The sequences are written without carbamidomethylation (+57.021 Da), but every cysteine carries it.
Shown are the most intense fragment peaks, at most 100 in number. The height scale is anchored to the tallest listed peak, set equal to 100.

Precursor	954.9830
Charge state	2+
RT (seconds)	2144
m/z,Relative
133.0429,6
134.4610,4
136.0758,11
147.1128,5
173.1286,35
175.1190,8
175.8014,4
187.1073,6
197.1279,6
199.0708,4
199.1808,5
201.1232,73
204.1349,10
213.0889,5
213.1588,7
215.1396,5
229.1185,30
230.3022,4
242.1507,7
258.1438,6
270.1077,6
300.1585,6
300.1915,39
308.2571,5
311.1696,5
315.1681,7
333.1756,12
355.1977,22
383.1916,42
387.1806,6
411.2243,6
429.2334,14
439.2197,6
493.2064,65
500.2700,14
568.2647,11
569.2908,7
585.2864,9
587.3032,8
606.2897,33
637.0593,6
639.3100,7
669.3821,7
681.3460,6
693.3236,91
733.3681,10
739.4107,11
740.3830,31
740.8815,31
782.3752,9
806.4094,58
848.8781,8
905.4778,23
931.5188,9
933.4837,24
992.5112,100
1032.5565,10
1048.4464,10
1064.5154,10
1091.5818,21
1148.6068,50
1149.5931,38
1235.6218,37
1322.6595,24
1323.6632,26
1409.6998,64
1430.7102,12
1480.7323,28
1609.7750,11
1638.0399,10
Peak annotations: Imm-C(cam) (133.0429), a2+ (173.1286), y2-NH3+ (187.1073), b2+ (201.1232), y2+ (204.1349), internal LV (213.1588), internal VE (229.1185), internal EK (258.1438), b3+ (300.1915), y3-H2O+ (315.1681), y3+ (333.1756), b4-H2O+ (411.2243), b4+ (429.2334), y4+ (493.2064), b5+ (500.2700), b6-H2O+ (569.2908), b6+ (587.3032), y5+ (606.2897), y6+ (693.3236), y7+ (806.4094), y8+ (905.4778), y9+ (992.5112), y10+ (1091.5818), y11+ (1148.6068), y12+ (1235.6218), y13+ (1322.6595), y13+ 13C (1323.6632), y14+ (1409.6998), y15+ (1480.7323), y16+ (1609.7750)
Match: SLVEASSSGVSVLSLCEKG (0.99)
Modified residues: only the fixed ones
Precursor mass error: +0.2 ppm
Bonds covered: 16 of 18
From protein: Proliferation-associated protein 2G4 (PA2G4, Q9UQ80)
Location: 34-52
Observed mass: 1907.951 Da
Residues the ladder does not order: S1-L2, K18-G19

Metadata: The biological source of the sample is Homo sapiens. Conditions of this sample: run type: fraction series; strain: MHCC97H; material: cells; health: hepatocellular carcinoma; method: Q Exactive, data-dependent LC-MS/MS; fraction: fraction 6. Precursor fragmentation: HCD.